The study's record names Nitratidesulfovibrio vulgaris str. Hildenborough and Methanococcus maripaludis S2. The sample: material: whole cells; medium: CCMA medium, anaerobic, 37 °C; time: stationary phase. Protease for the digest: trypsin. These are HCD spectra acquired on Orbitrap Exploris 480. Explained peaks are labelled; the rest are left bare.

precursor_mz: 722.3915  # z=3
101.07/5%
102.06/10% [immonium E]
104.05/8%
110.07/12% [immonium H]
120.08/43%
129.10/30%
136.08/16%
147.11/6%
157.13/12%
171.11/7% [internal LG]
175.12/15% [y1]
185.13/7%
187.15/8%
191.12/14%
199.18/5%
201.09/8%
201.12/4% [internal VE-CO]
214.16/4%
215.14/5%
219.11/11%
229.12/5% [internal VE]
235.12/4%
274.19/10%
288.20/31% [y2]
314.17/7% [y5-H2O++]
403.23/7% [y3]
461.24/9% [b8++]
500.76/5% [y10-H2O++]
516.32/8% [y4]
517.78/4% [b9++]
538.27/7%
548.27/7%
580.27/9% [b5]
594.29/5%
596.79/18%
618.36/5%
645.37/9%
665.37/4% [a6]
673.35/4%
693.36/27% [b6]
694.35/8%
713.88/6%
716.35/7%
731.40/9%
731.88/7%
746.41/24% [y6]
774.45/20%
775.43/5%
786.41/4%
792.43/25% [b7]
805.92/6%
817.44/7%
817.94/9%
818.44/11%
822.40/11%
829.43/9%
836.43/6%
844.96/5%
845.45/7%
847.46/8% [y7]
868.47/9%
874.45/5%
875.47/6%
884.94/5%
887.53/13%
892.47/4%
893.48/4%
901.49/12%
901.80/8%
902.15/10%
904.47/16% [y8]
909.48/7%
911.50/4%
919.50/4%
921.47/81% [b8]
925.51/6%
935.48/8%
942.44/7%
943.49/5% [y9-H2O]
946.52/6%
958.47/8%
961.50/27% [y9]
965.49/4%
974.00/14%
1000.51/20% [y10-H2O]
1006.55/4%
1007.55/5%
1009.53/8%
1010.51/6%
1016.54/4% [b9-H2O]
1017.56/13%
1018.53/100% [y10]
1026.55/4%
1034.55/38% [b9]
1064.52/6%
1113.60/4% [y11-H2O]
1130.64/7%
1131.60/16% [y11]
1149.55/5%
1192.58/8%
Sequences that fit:
- VVHDELVELLGGGTTELDLR, probability 0.99
Calculated monoisotopic mass: 2164.1376 Da
Precursor mass error: +7.0 ppm
Intensity explained: 47%
From protein: Signal recognition particle protein (ffh, Q72DT9)
Position in protein: 77-96
Order not shown by the fragments: V1-E5, T15-E16
Apparently also in the isolation window: QLFATSLMLDGYLKDPHELAAMMHR (4+, m/z 722.87): y7 829.43, b8 892.47, y8 958.47, y10 1192.58